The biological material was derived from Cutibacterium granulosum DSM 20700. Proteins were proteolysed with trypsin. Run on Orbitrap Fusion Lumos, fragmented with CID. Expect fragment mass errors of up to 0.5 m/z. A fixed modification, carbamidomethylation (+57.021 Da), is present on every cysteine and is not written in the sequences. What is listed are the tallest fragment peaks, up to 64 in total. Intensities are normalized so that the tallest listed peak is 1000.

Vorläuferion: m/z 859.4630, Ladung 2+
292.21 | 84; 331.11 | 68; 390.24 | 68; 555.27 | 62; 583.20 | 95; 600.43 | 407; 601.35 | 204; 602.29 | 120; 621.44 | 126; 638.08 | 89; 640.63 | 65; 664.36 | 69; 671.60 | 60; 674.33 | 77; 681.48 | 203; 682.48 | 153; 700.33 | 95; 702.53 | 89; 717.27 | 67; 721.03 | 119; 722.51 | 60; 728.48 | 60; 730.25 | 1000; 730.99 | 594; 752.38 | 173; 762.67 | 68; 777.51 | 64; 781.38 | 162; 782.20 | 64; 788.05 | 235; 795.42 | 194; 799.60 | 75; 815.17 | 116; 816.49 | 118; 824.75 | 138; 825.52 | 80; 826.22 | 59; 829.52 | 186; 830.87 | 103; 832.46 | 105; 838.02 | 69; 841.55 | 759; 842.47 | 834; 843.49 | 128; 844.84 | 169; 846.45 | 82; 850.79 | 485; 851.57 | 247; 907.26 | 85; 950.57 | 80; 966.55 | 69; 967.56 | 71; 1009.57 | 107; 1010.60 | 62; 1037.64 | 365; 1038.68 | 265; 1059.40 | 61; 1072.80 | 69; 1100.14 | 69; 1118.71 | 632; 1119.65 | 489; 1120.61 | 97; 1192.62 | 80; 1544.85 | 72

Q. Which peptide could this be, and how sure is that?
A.
* SGDAIRPAVVAPGHGTGR (99%)

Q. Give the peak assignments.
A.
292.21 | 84 ?; 331.11 | 68 b4; 390.24 | 68 y4; 555.27 | 62 ?; 583.20 | 95 ?; 600.43 | 407 b6; 601.35 | 204 b6 isotope; 602.29 | 120 ?; 621.44 | 126 ?; 638.08 | 89 y13(2+); 640.63 | 65 ?; 664.36 | 69 y7-17; 671.60 | 60 ?; 674.33 | 77 ?; 681.48 | 203 y7; 682.48 | 153 ?; 700.33 | 95 ?; 702.53 | 89 ?; 717.27 | 67 ?; 721.03 | 119 y15-18(2+); 722.51 | 60 ?; 728.48 | 60 ?; 730.25 | 1000 y15(2+); 730.99 | 594 ?; 752.38 | 173 y8; 762.67 | 68 ?; 777.51 | 64 ?; 781.38 | 162 ?; 782.20 | 64 ?; 788.05 | 235 ?; 795.42 | 194 ?; 799.60 | 75 ?; 815.17 | 116 ?; 816.49 | 118 ?; 824.75 | 138 ?; 825.52 | 80 ?; 826.22 | 59 ?; 829.52 | 186 ?; 830.87 | 103 ?; 832.46 | 105 ?; 838.02 | 69 ?; 841.55 | 759 ?; 842.47 | 834 ?; 843.49 | 128 ?; 844.84 | 169 ?; 846.45 | 82 ?; 850.79 | 485 prec-18(2+); 851.57 | 247 y9; 907.26 | 85 ?; 950.57 | 80 y10; 966.55 | 69 b10; 967.56 | 71 ?; 1009.57 | 107 ?; 1010.60 | 62 ?; 1037.64 | 365 b11; 1038.68 | 265 b11 isotope; 1059.40 | 61 ?; 1072.80 | 69 ?; 1100.14 | 69 ?; 1118.71 | 632 y12; 1119.65 | 489 y12 isotope; 1120.61 | 97 ?; 1192.62 | 80 ?; 1544.85 | 72 ?

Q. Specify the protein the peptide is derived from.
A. Small ribosomal subunit protein uS9 (rpsI, A0A9X5LV10), residues 35 to 52; it is shared, with other genes numbering 1.

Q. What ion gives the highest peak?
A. You are looking at y15(2+) at m/z 730.25, which corresponds to the last 15 residues (AIRPAVVAPGHGTGR), charge 2+.

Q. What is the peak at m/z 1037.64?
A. m/z 1037.64 corresponds to b11, i.e. the first 11 residues (SGDAIRPAVVA), charge 1+.

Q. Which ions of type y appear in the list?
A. y4, y7, y8, y9, y10, y12, y13 and y15.